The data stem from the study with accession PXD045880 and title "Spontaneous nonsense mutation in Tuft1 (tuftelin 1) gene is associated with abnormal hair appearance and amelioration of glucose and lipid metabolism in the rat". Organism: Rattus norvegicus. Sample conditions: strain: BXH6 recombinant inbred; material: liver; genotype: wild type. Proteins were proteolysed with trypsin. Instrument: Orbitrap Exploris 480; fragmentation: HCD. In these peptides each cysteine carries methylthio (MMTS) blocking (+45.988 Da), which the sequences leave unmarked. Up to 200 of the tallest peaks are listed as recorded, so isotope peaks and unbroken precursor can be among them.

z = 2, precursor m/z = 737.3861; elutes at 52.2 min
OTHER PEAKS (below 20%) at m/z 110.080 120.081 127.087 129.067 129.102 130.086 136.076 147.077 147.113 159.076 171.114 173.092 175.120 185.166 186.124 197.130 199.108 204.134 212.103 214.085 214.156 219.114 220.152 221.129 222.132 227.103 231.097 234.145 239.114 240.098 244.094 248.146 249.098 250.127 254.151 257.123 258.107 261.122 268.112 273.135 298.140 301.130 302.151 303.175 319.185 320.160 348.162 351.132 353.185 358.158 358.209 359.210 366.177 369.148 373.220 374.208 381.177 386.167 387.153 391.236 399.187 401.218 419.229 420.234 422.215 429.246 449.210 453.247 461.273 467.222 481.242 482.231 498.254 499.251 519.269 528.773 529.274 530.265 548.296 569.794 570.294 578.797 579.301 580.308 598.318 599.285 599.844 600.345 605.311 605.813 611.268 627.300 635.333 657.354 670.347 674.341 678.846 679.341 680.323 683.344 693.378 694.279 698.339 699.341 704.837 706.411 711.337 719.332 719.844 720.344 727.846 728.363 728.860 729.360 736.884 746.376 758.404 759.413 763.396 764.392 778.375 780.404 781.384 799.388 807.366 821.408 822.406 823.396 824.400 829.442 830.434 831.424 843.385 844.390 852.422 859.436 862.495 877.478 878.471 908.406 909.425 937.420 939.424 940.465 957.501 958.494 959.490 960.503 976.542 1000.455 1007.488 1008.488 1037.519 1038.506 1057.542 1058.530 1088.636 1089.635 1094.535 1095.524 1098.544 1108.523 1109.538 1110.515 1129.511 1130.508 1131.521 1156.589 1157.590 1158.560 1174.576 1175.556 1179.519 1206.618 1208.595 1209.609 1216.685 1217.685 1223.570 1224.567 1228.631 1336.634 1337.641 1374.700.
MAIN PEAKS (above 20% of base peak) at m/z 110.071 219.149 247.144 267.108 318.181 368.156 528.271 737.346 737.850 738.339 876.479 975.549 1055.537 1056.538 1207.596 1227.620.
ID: VFATPEATEVAPNK 99%
Modifications: none
Precursor error: +4.4 ppm
Backbone bonds with an ion: 10 of 13
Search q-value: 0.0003
Protein: Basal cell adhesion molecule (Bcam, Q9ESS6)
Species: Rattus norvegicus
Identified fragments: 120.08 = immonium F | 129.10 = y1-H2O | 130.09 = y1-NH3 | 147.11 = y1 | 171.11 = internal-VA | 173.09 = internal-AT | 199.11 = internal-TP | 212.10 = internal-PN | 219.11 = internal-FA | 219.15 = a2 | 220.15 = a2 M+1 | 227.10 = internal-PE | 231.10 = internal-TE | 247.14 = b2 | 248.15 = b2 M+1 | 298.14 = internal-PEA | 302.15 = internal-FAT-H2O | 318.18 = b3 | 319.19 = b3 M+1 | 320.16 = internal-FAT | 358.21 = y3 | 359.21 = y3 M+1 | 391.24 = a4 | 399.19 = internal-ATPE | 401.22 = b4-H2O | 419.23 = b4 | 420.23 = b4 M+1 | 429.25 = y4 | 519.27 = y10-H2O²⁺ | 528.27 = y10²⁺ | 528.77 = y10²⁺ M+1 | 529.27 = y10²⁺ M+2 | 569.79 = y11-H2O²⁺ | 570.29 = y11-H2O²⁺ M+1 | 578.80 = y11²⁺ | 579.30 = y11²⁺ M+1 | 605.31 = y12-H2O²⁺ | 605.81 = y12-H2O²⁺ M+1 | 627.30 = internal-PEATEV | 657.35 = y6 | 678.85 = y13-H2O²⁺ | 679.34 = y13-NH3²⁺ | 758.40 = y7 | 759.41 = y7 M+1 | 829.44 = y8 | 1037.52 = y10-H2O | 1038.51 = y10-NH3 | 1055.54 = y10 | 1056.54 = y10 M+1 | 1057.54 = y10 M+2 | 1098.54 = b11-H2O | 1156.59 = y11 | 1157.59 = y11 M+1 | 1227.62 = y12 | 1228.63 = y12 M+1 | 1374.70 = y13